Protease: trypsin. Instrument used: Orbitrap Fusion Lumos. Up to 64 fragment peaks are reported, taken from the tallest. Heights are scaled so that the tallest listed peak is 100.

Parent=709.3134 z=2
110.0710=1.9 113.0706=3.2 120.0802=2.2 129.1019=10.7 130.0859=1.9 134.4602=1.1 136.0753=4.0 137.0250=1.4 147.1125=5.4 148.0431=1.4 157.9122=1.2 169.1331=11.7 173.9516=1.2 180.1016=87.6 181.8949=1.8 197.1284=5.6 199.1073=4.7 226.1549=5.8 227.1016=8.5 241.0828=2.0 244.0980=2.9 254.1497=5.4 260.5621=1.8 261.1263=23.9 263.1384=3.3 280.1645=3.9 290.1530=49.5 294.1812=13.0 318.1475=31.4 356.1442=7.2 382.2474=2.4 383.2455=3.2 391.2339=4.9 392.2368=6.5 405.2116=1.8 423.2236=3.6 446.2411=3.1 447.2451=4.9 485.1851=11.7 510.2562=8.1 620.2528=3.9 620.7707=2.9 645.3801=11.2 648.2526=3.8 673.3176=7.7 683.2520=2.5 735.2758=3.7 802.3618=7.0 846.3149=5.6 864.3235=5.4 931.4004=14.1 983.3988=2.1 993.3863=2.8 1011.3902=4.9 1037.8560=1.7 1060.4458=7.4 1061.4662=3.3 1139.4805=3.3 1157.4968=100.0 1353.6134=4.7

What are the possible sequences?
IM[+15.9949]PEEEYSEFK (confidence 0.99)

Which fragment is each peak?
120.0802 = immonium F, 129.1019 = y1-H2O, 130.0859 = y1-NH3, 136.0753 = immonium Y, 147.1125 = y1, 197.1284 = b2-CH4SO, 261.1263 = b2, 294.1812 = y2, 356.1442 = PEE internal, 405.2116 = y3-H2O, 423.2236 = y3, 485.1851 = PEEE internal, 510.2562 = y4, 648.2526 = PEEEY internal, 673.3176 = y5, 802.3618 = y6, 931.4004 = y7, 1060.4458 = y8, 1139.4805 = y9-H2O, 1157.4968 = y9

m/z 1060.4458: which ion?
m/z 1060.4458 is due to y8, that is, the last 8 residues (EEEYSEFK), charge 1+.